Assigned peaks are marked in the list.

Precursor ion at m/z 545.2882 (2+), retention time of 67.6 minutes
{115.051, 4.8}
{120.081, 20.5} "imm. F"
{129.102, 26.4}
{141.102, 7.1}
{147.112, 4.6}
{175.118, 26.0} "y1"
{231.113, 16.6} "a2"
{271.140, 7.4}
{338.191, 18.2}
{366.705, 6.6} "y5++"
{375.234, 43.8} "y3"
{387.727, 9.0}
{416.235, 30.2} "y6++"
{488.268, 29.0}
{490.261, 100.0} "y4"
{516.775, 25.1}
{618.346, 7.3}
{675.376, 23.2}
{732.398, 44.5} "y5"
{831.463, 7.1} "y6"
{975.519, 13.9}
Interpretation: [Gln->pyro-Glu]-QFVK[GG]DSIR (prob. 99%)
Modifications: cyclisation to pyroglutamate on the N-terminus and a diglycine remnant of ubiquitin on K4 | Chemical formula: C48H76N14O15 | Calculated monoisotopic mass: 1088.5615 Da | Cleavages seen: 5 of 7 | Protein's organism: Homo sapiens | Observed mass: 1088.562 Da | Residues whose order the peaks leave open: Q1-F2, S6-I7

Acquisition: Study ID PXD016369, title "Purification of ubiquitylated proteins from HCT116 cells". The origin of the sample is Homo sapiens. Experimental condition: strain: HCT116; material: cells; health: colon carcinoma; treatment: untreated; dose: 0 M; time: 0 min; extract: di-Gly peptide enrichment of TUBE-captured ubiquitylated proteins. Digestion of the proteins employed trypsin. Instrument = Q Exactive.